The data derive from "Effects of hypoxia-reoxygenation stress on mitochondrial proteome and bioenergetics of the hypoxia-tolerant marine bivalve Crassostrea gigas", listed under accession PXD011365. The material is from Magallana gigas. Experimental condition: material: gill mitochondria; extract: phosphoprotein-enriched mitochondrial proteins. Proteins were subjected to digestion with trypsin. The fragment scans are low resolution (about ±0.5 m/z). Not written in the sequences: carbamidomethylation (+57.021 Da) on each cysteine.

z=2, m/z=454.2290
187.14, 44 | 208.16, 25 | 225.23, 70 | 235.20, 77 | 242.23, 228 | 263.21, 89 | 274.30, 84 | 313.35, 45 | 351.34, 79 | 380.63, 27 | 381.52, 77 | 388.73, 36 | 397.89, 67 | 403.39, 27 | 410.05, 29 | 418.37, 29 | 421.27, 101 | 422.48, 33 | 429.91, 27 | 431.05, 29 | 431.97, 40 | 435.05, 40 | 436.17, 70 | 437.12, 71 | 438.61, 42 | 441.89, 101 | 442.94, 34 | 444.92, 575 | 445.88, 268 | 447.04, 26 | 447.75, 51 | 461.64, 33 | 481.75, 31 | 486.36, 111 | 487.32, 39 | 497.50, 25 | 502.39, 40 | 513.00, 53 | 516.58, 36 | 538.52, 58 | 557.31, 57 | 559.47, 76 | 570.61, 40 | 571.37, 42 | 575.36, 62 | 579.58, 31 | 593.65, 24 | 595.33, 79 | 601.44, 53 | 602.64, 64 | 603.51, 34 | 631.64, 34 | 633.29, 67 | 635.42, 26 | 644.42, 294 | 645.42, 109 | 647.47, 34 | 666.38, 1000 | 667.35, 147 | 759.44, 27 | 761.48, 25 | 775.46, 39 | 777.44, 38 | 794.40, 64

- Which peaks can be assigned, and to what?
  351.34 is y3 +FGK | 595.33 is y5 +ED | 666.38 is y6 +A | 794.40 is y7 +Q | 242.23 is b2 +IQ | 557.31 is b5 +AED | 761.48 is b7 +FG | 187.14 is y2-NH3 | 777.44 is y7-NH3 | 225.23 is b2-NH3 | 444.92 is prec-H2O²⁺ | 667.35 is y6 isotope

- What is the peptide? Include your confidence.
  IQAEDFGK
Estimated probability: 0.99

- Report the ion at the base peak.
  m/z 666.38 is y6: the last 6 residues (AEDFGK), charge 1+.